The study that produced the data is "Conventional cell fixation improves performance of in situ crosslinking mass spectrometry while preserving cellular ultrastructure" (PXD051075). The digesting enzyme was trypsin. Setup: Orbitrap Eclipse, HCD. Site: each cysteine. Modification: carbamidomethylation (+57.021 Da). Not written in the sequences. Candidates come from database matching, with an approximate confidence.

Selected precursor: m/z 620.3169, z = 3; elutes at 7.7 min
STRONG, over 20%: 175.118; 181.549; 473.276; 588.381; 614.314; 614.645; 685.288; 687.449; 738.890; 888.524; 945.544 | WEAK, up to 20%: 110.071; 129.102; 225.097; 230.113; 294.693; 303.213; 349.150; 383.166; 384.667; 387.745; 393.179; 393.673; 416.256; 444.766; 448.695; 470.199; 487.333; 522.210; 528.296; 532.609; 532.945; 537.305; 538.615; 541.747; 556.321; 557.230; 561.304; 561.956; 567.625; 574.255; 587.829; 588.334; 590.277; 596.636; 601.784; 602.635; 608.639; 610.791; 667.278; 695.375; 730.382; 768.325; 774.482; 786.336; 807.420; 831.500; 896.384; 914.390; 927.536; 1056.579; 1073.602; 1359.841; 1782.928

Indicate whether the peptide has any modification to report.
Yes, the following: propionylation on K16.

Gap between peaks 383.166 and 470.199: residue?
Observed 87.033, residue mass 87.032, matched to serine (S).

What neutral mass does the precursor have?
Computed: 1857.929 Da. Method: (m/z − 1.00728) × 3.

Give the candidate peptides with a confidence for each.
ASSHSSQTQGGGSVTK[Propionyl]KR (prob. 85%)

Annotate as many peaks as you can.
175.118 = y1 | 303.213 = y2 | 487.333 = y3 | 588.381 = y4 | 294.693 = y4^2 | 687.449 = y5 | 774.482 = y6 | 387.745 = y6^2 | 831.500 = y7 | 416.256 = y7^2 | 888.524 = y8 | 444.766 = y8^2 | 945.544 = y9 | 473.276 = y9^2 | 1073.602 = y10 | 537.305 = y10^2 | 587.829 = y11^2 | 695.375 = y13^2 | 738.890 = y14^2 | 807.420 = y15^2 | 538.615 = y15^3 | 567.625 = y16^3 | 596.636 = y17^3 | 383.166 = b4 | 470.199 = b5 | 557.230 = b6 | 685.288 = b7 | 786.336 = b8 | 393.673 = b8^2 | 914.390 = b9 | 927.536 = y9-18 | 1056.579 = y10-17 | 528.296 = y10-18^2 | 730.382 = y14-17^2 | 667.278 = b7-18 | 768.325 = b8-18 | 384.667 = b8-18^2 | 896.384 = b9-18 | 448.695 = b9-18^2 | 614.314 = precursor-18^3 | 614.645 = precursor-17^3 | 225.097 = internal SH | 230.113 = internal QT | 110.071 = immonium H | 588.334 = y11^2 13C